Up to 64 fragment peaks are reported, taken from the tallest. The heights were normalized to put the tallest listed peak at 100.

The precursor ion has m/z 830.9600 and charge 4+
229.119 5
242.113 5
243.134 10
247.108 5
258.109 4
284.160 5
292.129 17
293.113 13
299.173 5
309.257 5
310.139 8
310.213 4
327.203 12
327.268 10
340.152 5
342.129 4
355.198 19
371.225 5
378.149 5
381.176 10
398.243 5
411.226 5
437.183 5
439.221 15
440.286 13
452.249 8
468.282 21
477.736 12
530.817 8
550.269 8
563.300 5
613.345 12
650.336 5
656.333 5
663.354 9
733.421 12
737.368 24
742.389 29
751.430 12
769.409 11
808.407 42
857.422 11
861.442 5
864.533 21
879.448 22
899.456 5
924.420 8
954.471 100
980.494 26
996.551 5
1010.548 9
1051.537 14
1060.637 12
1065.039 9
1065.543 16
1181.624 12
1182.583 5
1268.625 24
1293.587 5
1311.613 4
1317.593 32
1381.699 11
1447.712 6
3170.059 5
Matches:
- LPSGLPVSLLTLYLDNNKISNIPDEYFKR at M+1 90%
Calculated mass: 3318.7864 Da
Intensity explained: 47%
Bond coverage: 11 of 28
Protein match: Lumican (LUM, P51884)
Location: 199-227
Species: Homo sapiens
Neutral mass: 3319.811 Da (M+1 peak)
Residues the ladder does not order: L1-G4, P6-S8, L10-L12, Y13-K18, S20-I22, Y26-R29
Identified fragments: 613.345: y4 | 742.389: y5 | 857.422: y6 | 954.471: y7 | 477.736: y7^2 | 1268.625: y10 | 1381.699: y11 | 1065.039: y17^2 | 355.198: b4 | 468.282: b5 | 751.430: b8 | 864.533: b9 | 733.421: b8-H2O | 1060.637: b11-H2O | 327.203: a4 | 440.286: a5 | 242.113: int(PSG) | 284.160: int(PVS) | 310.213: int(LPV) | 342.129: int(PDE) | 452.249: int(PSGLP) | 1065.543: y17^2 iso1

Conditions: Species of origin: Homo sapiens. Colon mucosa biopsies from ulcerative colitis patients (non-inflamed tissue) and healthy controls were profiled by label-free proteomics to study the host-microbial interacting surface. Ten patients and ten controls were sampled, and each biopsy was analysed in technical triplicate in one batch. Sample conditions: material: colon mucosa biopsy (sigmoid); clinical group: ulcerative colitis (non-inflamed tissue); method: nanoLC C18, Q Exactive Plus, positive DDA, label-free. The proteins underwent trypsin digestion. Precursors were fragmented using HCD.